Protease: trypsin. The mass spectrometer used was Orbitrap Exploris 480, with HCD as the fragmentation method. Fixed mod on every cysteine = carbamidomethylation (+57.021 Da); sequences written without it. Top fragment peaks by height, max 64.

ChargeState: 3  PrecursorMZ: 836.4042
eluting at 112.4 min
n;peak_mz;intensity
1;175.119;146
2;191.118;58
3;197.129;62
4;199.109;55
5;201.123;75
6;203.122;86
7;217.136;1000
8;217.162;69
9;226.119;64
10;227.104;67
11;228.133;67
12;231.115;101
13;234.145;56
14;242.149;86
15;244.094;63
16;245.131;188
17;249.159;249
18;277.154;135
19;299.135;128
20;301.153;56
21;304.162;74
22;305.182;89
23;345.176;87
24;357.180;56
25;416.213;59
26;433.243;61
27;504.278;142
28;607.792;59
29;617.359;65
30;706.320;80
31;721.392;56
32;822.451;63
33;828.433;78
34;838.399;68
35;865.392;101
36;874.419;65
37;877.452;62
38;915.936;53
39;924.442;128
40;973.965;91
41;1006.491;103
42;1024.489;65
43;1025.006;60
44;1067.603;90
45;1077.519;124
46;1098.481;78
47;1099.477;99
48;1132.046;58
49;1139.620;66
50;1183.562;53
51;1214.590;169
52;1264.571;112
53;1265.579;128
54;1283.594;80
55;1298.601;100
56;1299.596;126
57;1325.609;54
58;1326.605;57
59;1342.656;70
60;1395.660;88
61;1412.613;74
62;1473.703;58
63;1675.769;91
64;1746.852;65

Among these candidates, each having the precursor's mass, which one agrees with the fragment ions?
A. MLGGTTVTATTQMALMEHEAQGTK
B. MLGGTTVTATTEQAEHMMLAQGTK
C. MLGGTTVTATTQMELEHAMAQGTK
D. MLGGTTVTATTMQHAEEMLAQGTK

D.

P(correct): 0.99
Ions assigned:
| m/z | ion |
|---|---|
| 305.182 | y3 |
| 433.243 | y4 |
| 504.278 | y5 |
| 617.359 | y6 |
| 877.452 | y8 |
| 1006.491 | y9 |
| 1077.519 | y10 |
| 1214.590 | y11 |
| 607.792 | y11 2+ |
| 1342.656 | y12 |
| 1473.703 | y13 |
| 1675.769 | y15 |
| 838.399 | y15 2+ |
| 924.442 | y17 2+ |
| 973.965 | y18 2+ |
| 1024.489 | y19 2+ |
| 1132.046 | y22 2+ |
| 245.131 | b2 |
| 416.213 | y4-NH3 |
| 1325.609 | y12-NH3 |
| 865.392 | y16-NH3 2+ |
| 915.936 | y17-NH3 2+ |
| 217.136 | a2 |
| 201.123 | internal-TV |
| 228.133 | internal-LGG |
| 1326.605 | y12-NH3 isotope |